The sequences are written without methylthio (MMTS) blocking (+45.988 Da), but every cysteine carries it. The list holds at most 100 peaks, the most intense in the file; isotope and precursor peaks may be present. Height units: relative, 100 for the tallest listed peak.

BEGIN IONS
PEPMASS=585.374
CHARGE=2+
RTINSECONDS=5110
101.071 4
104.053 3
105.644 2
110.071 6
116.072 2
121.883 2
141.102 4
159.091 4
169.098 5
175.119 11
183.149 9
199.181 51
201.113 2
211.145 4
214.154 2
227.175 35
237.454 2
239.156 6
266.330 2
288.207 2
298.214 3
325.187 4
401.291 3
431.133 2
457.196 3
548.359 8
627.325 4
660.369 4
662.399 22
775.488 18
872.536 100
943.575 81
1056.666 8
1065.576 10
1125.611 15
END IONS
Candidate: IIAPLNFIIR [0.99]
Mods: none | Elemental formula: C57H96N14O12 | Matched intensity: 83% | Precursor neutral mass: 1168.733 Da
Identified fragments: y1 at 175.119 | y2 at 288.207 | y3 at 401.291 | y4 at 548.359 | y5 at 662.399 | y6 at 775.488 | y7 at 872.536 | y8 at 943.575 | y9 at 1056.666 | b2 at 227.175 | b3 at 298.214 | a2 at 199.181 | int. AP-CO at 141.102 | int. AP at 169.098 | int. PL-CO at 183.149 | int. PL at 211.145 | int. PLN at 325.187

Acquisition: Source organism: Acipenser baerii. For digestion, trypsin was used. Measured on Orbitrap Exploris 480.